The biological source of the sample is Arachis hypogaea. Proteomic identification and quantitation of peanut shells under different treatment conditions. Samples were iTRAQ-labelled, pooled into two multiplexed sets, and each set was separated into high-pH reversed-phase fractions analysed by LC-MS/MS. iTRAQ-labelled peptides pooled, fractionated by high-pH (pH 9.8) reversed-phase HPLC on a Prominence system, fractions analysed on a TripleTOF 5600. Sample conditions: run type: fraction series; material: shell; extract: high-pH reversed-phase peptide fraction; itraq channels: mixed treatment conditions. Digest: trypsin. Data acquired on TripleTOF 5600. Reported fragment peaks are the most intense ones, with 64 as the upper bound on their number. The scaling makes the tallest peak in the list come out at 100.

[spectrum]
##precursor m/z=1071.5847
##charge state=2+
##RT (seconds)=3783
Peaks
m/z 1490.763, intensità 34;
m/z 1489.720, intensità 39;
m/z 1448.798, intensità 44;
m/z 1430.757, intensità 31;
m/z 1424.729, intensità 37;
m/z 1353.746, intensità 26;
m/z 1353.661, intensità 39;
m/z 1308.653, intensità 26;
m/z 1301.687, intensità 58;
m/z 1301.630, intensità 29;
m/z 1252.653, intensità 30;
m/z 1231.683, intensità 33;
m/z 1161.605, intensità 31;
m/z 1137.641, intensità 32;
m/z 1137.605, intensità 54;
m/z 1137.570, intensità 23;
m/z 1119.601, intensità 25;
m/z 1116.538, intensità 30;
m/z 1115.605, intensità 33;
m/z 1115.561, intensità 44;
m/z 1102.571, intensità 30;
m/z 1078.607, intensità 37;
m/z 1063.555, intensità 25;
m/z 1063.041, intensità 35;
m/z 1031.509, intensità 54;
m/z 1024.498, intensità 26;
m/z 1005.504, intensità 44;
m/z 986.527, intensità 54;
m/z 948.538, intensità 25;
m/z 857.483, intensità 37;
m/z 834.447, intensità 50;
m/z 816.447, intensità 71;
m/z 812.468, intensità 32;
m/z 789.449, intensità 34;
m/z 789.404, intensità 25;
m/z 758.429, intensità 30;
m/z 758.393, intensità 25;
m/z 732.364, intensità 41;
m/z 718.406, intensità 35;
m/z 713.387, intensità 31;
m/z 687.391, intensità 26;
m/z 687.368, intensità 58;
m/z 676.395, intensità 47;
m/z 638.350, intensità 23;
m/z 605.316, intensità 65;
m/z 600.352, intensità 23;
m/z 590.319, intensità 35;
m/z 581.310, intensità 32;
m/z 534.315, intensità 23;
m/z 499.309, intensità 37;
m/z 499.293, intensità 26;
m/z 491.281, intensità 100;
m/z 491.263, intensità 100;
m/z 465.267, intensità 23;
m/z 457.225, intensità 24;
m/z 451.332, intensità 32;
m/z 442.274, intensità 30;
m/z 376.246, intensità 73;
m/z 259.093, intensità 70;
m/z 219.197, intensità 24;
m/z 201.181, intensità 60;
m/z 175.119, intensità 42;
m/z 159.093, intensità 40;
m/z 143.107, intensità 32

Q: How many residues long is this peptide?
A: Length: 16 residues.

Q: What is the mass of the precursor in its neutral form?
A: Neutral mass: 2141.155 Da; formula: (m/z − 1.00728) × 2.

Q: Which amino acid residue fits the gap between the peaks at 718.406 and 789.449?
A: Difference 71.043, in line with alanine (A) (residue mass 71.037).

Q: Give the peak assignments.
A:
| m/z | ion |
|---|---|
| 491.263 | y4 |
| 491.281 | b2 |
| 376.246 | b1 |
| 605.316 | b3 |
| 1301.687 | b10-NH3 |
| 1137.605 | y9 |
| 1005.504 | b7 |
| 175.119 | y1 |
| 159.093 | W immonium |
| 1353.661 | y11 |
| 1424.729 | y12 |
| 1063.041 | precursor-NH3++ |
| 718.406 | b4 |
| 789.449 | b5 |
| 1231.683 | b9 |
| 1252.653 | y10 |
| 1119.601 | y9-H2O |

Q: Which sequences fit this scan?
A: (itraq8)-ADNLATDILSWFTQSR (0.99)

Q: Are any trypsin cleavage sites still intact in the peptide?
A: No site was missed.

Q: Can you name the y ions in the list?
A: y1, y4, y9, y10, y11 and y12.

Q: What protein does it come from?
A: Pre-rRNA-processing protein TSR2 homolog (Ahy_A09g044700, A0A445BKL6), residues 46 to 61; it is shared, with other genes numbering 4.